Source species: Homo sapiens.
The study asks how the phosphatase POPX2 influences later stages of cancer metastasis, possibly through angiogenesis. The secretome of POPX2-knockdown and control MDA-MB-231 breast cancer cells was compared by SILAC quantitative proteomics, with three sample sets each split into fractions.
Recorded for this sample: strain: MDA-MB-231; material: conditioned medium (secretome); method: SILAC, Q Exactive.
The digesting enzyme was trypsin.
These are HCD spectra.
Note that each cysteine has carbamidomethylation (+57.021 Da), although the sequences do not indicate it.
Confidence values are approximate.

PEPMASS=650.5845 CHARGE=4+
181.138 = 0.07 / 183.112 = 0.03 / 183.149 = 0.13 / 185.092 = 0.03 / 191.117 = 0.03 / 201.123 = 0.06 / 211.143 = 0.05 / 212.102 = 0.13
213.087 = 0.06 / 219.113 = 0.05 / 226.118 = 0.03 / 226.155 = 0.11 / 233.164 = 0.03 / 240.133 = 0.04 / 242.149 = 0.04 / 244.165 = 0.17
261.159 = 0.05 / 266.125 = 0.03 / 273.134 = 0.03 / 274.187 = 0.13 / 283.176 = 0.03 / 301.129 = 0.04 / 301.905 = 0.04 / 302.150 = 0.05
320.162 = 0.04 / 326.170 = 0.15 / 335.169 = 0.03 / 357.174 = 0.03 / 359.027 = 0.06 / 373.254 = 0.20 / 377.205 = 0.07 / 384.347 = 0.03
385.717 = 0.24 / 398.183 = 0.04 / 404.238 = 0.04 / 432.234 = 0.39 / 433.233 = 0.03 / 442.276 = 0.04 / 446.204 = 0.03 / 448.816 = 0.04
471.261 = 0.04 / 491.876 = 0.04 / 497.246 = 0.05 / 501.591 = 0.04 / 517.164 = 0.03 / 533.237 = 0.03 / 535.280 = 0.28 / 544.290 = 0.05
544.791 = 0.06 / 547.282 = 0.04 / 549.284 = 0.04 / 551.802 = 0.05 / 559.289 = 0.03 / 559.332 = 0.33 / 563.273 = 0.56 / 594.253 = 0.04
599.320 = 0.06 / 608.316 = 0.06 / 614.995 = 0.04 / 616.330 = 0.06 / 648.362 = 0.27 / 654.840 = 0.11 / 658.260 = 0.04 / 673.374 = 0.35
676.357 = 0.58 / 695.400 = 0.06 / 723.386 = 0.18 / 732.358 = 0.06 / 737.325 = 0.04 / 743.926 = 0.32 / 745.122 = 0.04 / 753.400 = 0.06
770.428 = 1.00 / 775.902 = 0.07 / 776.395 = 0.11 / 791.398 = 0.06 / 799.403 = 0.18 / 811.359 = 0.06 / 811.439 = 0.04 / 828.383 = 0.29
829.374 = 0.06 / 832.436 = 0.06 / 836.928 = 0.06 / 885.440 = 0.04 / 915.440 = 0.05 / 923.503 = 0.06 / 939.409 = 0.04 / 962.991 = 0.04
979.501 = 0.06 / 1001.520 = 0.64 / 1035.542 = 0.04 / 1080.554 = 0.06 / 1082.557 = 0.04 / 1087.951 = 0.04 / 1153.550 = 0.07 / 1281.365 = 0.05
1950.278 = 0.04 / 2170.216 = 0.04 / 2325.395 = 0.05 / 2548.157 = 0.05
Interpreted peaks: 183.149 [internal-IP-28], 185.092 [internal-DP-28], 211.143 [internal-IP], 212.102 [internal-PN], 213.087 [internal-DP], 226.155 [internal-PK], 273.134 [b4-18^2], 274.187 [y2], 283.176 [internal-PKG], 301.129 [internal-NW], 326.170 [internal-PLD], 373.254 [y3], 377.205 [y6-17^2], 385.717 [y6^2], 398.183 [internal-PNW], 404.238 [a3], 432.234 [b3], 497.246 [internal-PNWV], 535.280 [a4], 559.332 [y4], 563.273 [b4], 648.362 [a5], 673.374 [y5], 676.357 [b5], 753.400 [y6-17], 770.428 [y6], 915.440 [b16^2], 1001.520 [b8], 1080.554 [b9-18]
Peptide matches:
  RFQMIPLDPKGTSQ(+0.98)NDPNWVVR: speculative, 35%
  RFQMIPLDPKGTSQNDPNWVVR as its M+1 isotope: speculative, 30%
  RFQMIPLDPKGTSQN(+0.98)DPNWVVR: speculative, 25%
Source protein: Thrombospondin-1 (THBS1, P07996)
Position in protein: 959-980
Species: Homo sapiens
Observed mass: 2598.309 Da